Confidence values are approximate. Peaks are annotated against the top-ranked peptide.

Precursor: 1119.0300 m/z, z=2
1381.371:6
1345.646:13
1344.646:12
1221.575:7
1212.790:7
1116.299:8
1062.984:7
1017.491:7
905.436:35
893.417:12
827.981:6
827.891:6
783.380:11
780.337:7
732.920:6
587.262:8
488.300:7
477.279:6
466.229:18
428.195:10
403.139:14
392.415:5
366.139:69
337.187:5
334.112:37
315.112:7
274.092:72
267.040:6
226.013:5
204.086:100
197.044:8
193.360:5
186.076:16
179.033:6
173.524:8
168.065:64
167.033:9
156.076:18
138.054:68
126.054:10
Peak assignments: [(156.08, "y(1)"), (403.14, "y(3)"), (587.26, "y(5)"), (783.38, "y(7)"), (1344.65, "y(12)"), (905.44, "y(17)(2+)"), (428.20, "b(4)"), (893.42, "b(9)"), (1345.65, "y(12) 13C")]
Suggested sequence: LPGC(cam)PPGVDPMVSFPVALSC(cam)H (very likely)
Mods: carbamidomethylation on C4 and carbamidomethylation on C20
Elemental formula: C99H153N25O28S3
Bonds covered: 6 of 20
Measured neutral mass: 2236.045 Da
Cleavage: one end was not made by the enzyme
Stretches of unproven order: L1-C4, P5-D9, P10-F14, P15-V16, A17-L18, S19-C20

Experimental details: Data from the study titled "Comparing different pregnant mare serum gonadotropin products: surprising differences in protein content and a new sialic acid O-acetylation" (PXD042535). Derived from Equus caballus. The study compares the protein composition and the site-specific N-glycosylation of four commercial pregnant mare serum gonadotropin (equine chorionic gonadotropin) products by proteomics. Each product is one run, analysed for protein identification and glycopeptides. 50 µg of each product digested by modified FASP (3K MWCO filter, DTT reduction, iodoacetamide alkylation) with trypsin or GluC for 16 h, C18 ZipTip desalting; LC-MS/MS on Q Exactive. Recorded for this sample: material: pregnant mare serum gonadotropin product; product: company C. Protein cleavage by trypsin. Data acquired on Q Exactive.